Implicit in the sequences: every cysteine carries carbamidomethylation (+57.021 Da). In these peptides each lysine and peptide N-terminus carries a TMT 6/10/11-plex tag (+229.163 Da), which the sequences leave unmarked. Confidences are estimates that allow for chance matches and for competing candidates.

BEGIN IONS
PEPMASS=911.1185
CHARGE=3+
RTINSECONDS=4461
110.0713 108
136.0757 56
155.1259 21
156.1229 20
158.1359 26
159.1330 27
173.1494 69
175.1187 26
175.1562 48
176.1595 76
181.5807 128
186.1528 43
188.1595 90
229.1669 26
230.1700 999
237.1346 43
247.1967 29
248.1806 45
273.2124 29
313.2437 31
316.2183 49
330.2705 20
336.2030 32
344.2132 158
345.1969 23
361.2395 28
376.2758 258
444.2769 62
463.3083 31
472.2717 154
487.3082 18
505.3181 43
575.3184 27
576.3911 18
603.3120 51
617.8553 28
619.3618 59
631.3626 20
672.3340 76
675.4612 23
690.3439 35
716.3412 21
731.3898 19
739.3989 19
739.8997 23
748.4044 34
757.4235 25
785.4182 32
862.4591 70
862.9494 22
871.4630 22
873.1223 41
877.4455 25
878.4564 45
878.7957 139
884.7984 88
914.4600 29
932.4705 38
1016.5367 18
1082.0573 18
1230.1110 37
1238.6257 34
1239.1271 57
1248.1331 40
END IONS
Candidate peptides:
1. NQMS(ph)IELENEKEENEK - firm, 99%
Molecular formula: C103[13C]12H191N25[15N]3O43PS; Calculated mass: 2730.3392 Da; Mass error: -2.0 ppm; Matched intensity: 54%; Bonds covered: 10 of 15; Protein's organism: Plasmodium falciparum; Precursor neutral mass: 2730.334 Da; Stretches of unproven order: S4-E8, N9-E10
Peaks accounted for: cleaved tag (230.17), a1 (316.22), b1 (344.21), y1 (376.28), a2 (444.28), b2 (472.27), y2-H2O (487.31), y2 (505.32), a3 (575.32), b3 (603.31), y6++ (617.86), y3 (619.36), b4-H3PO4 (672.33), y8++ (739.40), y8++ isotope (739.90), y4 (748.40), b5-H3PO4 (785.42), y5 (877.45), p-H3PO4+++ (878.46), b6-H3PO4 (914.46)

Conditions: Taxonomy: Plasmodium falciparum 3D7. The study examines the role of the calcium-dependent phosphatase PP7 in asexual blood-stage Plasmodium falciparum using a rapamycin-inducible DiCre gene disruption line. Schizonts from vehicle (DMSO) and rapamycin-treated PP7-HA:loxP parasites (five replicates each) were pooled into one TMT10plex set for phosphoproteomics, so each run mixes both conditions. Recorded for this sample: strain: 3D7 DiCre PP7-HA:loxP; material: schizonts (saponin-lysed parasite pellet); medium: RPMI 1640 with Albumax II in human erythrocytes; extract: SMOAC phosphopeptide enrichment, basic reversed-phase fractionation; tmt channels: vehicle (DMSO) vs rapamycin-induced PP7 disruption, 5 each; fraction: fraction 4. Peptides were produced with trypsin as the protease. Spectra from Orbitrap Eclipse, fragmentation method HCD.